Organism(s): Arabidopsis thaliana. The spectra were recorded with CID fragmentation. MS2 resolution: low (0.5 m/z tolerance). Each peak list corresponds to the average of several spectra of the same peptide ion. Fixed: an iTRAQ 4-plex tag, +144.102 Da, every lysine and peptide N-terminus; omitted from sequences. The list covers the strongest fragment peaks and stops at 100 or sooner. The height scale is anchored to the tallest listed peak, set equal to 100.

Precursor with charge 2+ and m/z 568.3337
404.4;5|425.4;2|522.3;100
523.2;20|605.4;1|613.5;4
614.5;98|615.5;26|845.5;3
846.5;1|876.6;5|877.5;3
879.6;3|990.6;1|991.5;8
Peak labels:
404.4  y2 +LK
614.5  y4 +PL
876.6  y6 +FD
522.3  b3 +DFD
845.5  b6 +PLL
523.2  b3 iso1
615.5  y4 iso1
846.5  b6 iso1
877.5  y6 iso1
Proposed sequence: DFDPLLK, secure, 98%
Modifications: only the fixed ones; Elemental formula: C48[13C]6H86N10[15N]2O14; Calculated monoisotopic mass: 1134.6528 Da; Bond coverage: 4 of 6; Source protein: Protein MET1, chloroplastic (MET1, Q94BS2); Position in protein: 305-311; Order not fixed by the main ion series: F2-D3, P4-L5